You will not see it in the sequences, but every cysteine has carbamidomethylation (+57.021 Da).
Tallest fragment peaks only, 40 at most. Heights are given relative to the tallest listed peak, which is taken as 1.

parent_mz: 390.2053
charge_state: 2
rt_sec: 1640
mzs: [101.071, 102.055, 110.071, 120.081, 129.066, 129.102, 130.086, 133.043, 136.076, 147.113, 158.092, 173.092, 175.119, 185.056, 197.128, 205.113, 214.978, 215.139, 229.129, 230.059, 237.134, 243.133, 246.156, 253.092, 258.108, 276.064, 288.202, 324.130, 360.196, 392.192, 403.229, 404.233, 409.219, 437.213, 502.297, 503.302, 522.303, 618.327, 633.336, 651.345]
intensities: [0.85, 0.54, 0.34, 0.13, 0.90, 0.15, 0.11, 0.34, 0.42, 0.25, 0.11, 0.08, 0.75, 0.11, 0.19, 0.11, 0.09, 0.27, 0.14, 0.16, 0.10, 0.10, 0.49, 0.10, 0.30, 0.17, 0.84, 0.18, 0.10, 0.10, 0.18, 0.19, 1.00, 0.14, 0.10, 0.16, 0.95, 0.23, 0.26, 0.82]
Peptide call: GAELYAR
Assignment confidence: very strong, 99%
Mods: none
Calculated monoisotopic mass: 778.3974 Da
Error: -1.7 ppm
Explained intensity: 64%
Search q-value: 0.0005
Taxon: Mus musculus
Precursor neutral mass: 778.396 Da
Residues whose order the peaks leave open: G1-A2
Annotated peaks:
m/z 175.119: y1
m/z 246.156: y2
m/z 409.219: y3
m/z 522.303: y4
m/z 651.345: y5
m/z 129.066: b2
m/z 258.108: b3
m/z 158.092: y1-NH3
m/z 229.129: y2-NH3
m/z 392.192: y3-NH3
m/z 633.336: y5-H2O
m/z 101.071: a2
m/z 215.139: EL-CO internal
m/z 243.133: EL internal
m/z 102.055: E immonium
m/z 136.076: Y immonium

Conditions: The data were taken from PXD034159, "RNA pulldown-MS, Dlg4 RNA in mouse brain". Sample from Mus musculus. Adult mouse brain lysate incubated with 5'-biotin RNA probes (A or m6A) on streptavidin-agarose, washed, eluted with free biotin; LC-MS/MS on Q Exactive HF, some runs by MudPIT. Conditions of this sample: material: brain lysate; extract: RNA pulldown eluate (biotin elution). The peptides come from proteins digested with trypsin. Which instrument? Q Exactive HF.